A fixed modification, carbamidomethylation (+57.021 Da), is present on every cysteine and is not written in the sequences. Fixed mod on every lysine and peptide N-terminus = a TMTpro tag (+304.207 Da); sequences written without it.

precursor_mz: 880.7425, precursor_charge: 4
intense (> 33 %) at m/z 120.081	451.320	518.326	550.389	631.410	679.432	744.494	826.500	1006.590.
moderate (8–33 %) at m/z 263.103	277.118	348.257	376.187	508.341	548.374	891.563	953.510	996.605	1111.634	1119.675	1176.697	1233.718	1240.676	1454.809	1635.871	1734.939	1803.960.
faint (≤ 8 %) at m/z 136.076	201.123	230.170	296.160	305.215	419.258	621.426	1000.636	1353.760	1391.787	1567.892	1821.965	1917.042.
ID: NVLIFDLGGGTFDVSILTIEDGIFEVK (prob. 0.99)
Modified residues: only the fixed ones | Formula: C151[13C]14H261N31[15N]4O48 | Calculated monoisotopic mass: 3518.9409 Da | Mass error: -0.0 ppm | Residues the ladder does not order: G10-T11, F12-I16, G22-I23
Labelled peaks:
m/z 451.320: y1
m/z 550.389: y2
m/z 679.432: y3
m/z 826.500: y4
m/z 996.605: y6
m/z 1111.634: y7
m/z 1240.676: y8
m/z 1353.760: y9
m/z 1454.809: y10
m/z 1567.892: y11
m/z 419.258: b1
m/z 518.326: b2
m/z 631.410: b3
m/z 744.494: b4
m/z 891.563: b5
m/z 1006.590: b6
m/z 1119.675: b7
m/z 1176.697: b8
m/z 1233.718: b9
m/z 1391.787: b11
m/z 1635.871: b13-18
m/z 1734.939: b14-18
m/z 1821.965: b15-18
m/z 201.123: internal-SI
m/z 263.103: internal-FD
m/z 277.118: internal-FE
m/z 376.187: internal-IFD
m/z 120.081: imm. F
m/z 305.215: intact tag

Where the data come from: Species sampled: Rattus norvegicus. Conditions of this sample: material: hippocampus; time: young adult (8 weeks old at start); tmt mix: ethanol gavage and water gavage rats; fraction: 9. Digestion protease: trypsin. Instrument of acquisition: Q Exactive HF.